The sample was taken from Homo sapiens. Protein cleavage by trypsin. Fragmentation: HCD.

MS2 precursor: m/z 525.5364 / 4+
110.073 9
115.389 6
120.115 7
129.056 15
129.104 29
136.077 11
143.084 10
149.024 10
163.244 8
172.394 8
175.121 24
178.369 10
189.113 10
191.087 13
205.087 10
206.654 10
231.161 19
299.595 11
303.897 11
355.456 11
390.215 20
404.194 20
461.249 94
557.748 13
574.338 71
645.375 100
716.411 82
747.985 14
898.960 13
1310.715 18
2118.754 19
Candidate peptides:
#1 KGDIVRKSM[Oxidation]SHQAAIASQR (0.90)
Precursor mass error: +4.7 ppm | Explained intensity: 58% | Source protein: Vacuolar protein sorting-associated protein 26B (VPS26B, Q4G0F5) | Order not fixed by the main ion series: K1-Q12, S17-Q18
Peak assignments: 110.073 [imm. H]; 143.084 [internal AA]; 175.121 [y1]; 390.215 [y3]; 461.249 [y4]; 574.338 [y5]; 645.375 [y6]; 716.411 [y7]